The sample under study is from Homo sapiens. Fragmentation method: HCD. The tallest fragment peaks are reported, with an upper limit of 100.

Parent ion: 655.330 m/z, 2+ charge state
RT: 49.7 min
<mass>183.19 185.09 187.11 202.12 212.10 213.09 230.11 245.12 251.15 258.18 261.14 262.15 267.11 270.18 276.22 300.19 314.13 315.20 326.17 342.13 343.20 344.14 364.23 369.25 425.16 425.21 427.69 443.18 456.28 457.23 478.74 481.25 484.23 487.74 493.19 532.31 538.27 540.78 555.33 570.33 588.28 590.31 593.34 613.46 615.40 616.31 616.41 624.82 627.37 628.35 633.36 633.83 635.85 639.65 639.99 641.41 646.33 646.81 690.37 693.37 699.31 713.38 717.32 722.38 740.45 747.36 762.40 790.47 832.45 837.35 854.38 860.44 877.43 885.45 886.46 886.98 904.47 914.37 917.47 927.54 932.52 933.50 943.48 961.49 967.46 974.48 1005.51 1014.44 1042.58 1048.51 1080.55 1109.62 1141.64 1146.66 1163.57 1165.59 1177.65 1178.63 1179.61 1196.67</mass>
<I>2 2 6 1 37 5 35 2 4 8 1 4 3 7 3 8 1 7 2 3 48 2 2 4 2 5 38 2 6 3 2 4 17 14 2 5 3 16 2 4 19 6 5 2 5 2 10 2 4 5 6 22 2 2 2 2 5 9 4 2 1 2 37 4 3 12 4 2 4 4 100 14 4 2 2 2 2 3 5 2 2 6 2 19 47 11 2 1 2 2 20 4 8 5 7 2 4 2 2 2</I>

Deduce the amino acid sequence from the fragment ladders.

The precursor, m/z 655.330 with charge state 2+, has neutral mass 1308.645 Da.

In the y series, reading runs from the C-terminus and begins at water plus a proton (19.018):
y2 262.15: +243.13 = a gap that may be D + K, or R + S (this step gives no order)
y3 425.21: +163.06 = Y
y4 588.28: +163.07 = Y
y5 717.32: +129.04 = E
y6 854.38: +137.06 = H
y7 967.46: +113.08 = L/I
y8 1080.55: +113.09 = L/I
y9 1179.61: +99.06 = V
Step from the last y ion to MH+: 130.04 = S with the terminal +43.01

The b ladder begins at 1.007 (a proton) and is read from the N-terminus:
b2 230.11: +229.10 = a gap that may be Q + T (this step gives no order)
b3 343.20: +113.09 = L/I
b4 456.28: +113.08 = L/I
b5 593.34: +137.06 = H
b6 722.38: +129.04 = E
b7 885.45: +163.07 = Y
b8 1048.51: +163.06 = Y
Between the last b ion and the whole peptide (MH+ - H2O): 243.13 = a gap that may be D + K, or R + S (this step gives no order)

From these steps alone: [Carbamyl]-SVLLHEYY<gap 243.13>. I and L are not distinguished.

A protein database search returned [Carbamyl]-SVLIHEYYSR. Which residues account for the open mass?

SR weighs 243.133, for the gap of 243.13.
Peptide mass: 1308.646 Da (calculated).

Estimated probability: 99%
Annotation:
m/z 262.15: y2
m/z 425.21: y3
m/z 588.28: y4
m/z 717.32: y5
m/z 854.38: y6
m/z 427.69: y6^2
m/z 967.46: y7
m/z 484.23: y7^2
m/z 1080.55: y8
m/z 540.78: y8^2
m/z 1179.61: y9
m/z 590.31: y9^2
m/z 230.11: b2
m/z 343.20: b3
m/z 456.28: b4
m/z 593.34: b5
m/z 722.38: b6
m/z 885.45: b7
m/z 1048.51: b8
m/z 245.12: y2-17
m/z 699.31: y5-18
m/z 837.35: y6-17
m/z 212.10: b2-18
m/z 202.12: a2
m/z 315.20: a3
m/z 646.33: precursor-18^2
m/z 646.81: precursor-17^2
m/z 251.15: int IH
m/z 267.11: int HE
m/z 364.23: int LIH